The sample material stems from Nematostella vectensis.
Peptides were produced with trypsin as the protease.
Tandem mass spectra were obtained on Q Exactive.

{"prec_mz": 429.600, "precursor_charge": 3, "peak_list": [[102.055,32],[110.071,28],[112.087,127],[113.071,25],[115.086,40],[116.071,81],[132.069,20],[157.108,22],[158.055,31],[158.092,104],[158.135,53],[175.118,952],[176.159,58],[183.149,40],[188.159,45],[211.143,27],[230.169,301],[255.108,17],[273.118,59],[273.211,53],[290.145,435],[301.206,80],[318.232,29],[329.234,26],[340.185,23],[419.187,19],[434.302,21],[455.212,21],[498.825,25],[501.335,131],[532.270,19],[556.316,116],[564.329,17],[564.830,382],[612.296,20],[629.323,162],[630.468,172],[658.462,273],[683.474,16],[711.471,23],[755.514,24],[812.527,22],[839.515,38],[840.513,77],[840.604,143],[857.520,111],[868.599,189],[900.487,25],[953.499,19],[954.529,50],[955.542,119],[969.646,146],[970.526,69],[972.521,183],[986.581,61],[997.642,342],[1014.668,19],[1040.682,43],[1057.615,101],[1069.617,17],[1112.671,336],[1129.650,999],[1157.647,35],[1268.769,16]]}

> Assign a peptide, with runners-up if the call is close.
[TMT6plex]-AK[TMT6plex]PLEDR, probability 0.99

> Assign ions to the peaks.
102.055 → imm. E
112.087 → imm. R-NH3
157.108 → y1-H2O
158.092 → y1-NH3
175.118 → y1
183.149 → PL-CO internal
211.143 → PL internal
230.169 → cleaved tag
273.118 → y2-NH3
273.211 → a1
290.145 → y2
301.206 → b1
340.185 → PLE internal
419.187 → y3
455.212 → PLED internal
532.270 → y4
612.296 → y5-NH3
629.323 → y5
630.468 → a2
658.462 → b2
755.514 → b3
840.604 → a4
868.599 → b4
969.646 → a5
986.581 → y6
997.642 → b5
1112.671 → b6

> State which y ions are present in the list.
y1, y2, y3, y4, y5 and y6.